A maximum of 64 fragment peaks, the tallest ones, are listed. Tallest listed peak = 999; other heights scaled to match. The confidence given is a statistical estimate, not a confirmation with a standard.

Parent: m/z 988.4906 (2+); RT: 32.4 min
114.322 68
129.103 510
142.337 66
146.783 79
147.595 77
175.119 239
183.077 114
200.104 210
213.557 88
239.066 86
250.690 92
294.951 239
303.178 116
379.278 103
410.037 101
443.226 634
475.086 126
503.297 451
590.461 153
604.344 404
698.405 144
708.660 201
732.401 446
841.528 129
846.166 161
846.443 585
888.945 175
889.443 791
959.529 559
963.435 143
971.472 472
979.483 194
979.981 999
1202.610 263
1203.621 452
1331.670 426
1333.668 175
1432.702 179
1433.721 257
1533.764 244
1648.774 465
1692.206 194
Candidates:
- AQKDTTENELNQTSLQR - 0.99
Formula: C79H134N26O33 | Precursor error: +3.0 ppm | Matched intensity: 58% | Bonds covered: 13 of 16 | Taxon: Homo sapiens | Observed mass: 1974.967 Da | Residues the ladder does not order: A1-Q2, N8-E9, S14-L15
Annotation:
- y1, 175.119
- b2-NH3, 183.077
- b2, 200.104
- y2, 303.178
- b4, 443.226
- y4, 503.297
- y5, 604.344
- y6, 732.401
- y7, 846.443
- y15++, 888.945
- y8, 959.529
- prec-H2O++, 979.483
- prec-NH3++, 979.981
- y10, 1202.610
- y11, 1331.670
- y12, 1432.702
- y13, 1533.764
- y14, 1648.774

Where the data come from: The sample analysed here came from Homo sapiens. Dissociation method: HCD.